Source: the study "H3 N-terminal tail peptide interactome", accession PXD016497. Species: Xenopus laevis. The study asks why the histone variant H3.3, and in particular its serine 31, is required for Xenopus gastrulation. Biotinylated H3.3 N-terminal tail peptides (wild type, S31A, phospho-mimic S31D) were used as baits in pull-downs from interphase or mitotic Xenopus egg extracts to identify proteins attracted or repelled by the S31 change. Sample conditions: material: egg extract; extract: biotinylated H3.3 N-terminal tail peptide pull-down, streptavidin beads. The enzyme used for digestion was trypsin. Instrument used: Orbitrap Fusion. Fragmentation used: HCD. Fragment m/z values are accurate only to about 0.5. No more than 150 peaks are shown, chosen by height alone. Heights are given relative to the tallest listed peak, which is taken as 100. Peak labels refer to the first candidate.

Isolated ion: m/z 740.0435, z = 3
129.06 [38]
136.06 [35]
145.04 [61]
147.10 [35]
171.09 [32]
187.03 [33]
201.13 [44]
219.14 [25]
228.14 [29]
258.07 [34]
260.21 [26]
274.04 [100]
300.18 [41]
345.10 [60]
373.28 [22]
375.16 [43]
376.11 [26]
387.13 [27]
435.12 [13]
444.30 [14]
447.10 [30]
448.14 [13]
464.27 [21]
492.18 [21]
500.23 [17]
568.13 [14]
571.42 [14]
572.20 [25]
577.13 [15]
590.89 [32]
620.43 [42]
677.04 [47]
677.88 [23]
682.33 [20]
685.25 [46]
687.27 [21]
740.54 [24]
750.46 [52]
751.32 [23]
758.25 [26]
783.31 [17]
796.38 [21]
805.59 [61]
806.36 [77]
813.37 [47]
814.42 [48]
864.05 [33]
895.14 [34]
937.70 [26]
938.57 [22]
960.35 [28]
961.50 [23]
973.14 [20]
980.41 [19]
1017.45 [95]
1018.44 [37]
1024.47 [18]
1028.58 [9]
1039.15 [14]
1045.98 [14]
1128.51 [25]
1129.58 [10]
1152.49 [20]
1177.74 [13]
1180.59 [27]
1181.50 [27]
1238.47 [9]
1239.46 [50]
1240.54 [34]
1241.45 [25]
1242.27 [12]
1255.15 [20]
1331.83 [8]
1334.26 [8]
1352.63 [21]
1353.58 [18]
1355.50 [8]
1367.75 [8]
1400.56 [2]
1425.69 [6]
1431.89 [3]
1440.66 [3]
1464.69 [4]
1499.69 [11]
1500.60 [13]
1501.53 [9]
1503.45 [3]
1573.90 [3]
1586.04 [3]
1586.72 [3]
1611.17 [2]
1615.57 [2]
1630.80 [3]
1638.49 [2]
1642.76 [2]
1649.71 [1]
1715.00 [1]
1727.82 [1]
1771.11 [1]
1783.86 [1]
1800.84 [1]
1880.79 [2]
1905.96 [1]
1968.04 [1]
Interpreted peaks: 147.10: y1, 260.21: y2, 373.28: y3, 187.03: y3²⁺, 444.30: y4, 572.20: y5, 687.27: y6, 1024.47: y9, 1152.49: y10, 577.13: y10²⁺, 1239.46: y11, 620.43: y11²⁺, 1352.63: y12, 677.04: y12²⁺, 1499.69: y13, 750.46: y13²⁺, 814.42: y14²⁺, 864.05: y15²⁺, 937.70: y16²⁺, 973.14: y17²⁺, 145.04: b2, 274.04: b3, 345.10: b4, 492.18: b5, 980.41: b18²⁺, 129.06: y1-H2O, 1240.54: y11+i, 1353.58: y12+i
Best candidate: SGEAFVQFLSQEHADQALLK (99%)
Modified residues: none
Elemental formula: C99H152N26O32
Calculated mass: 2217.1066 Da
Precursor error: +0.9 ppm
Share of listed intensity explained: 40%
Cleavages seen: 16 of 19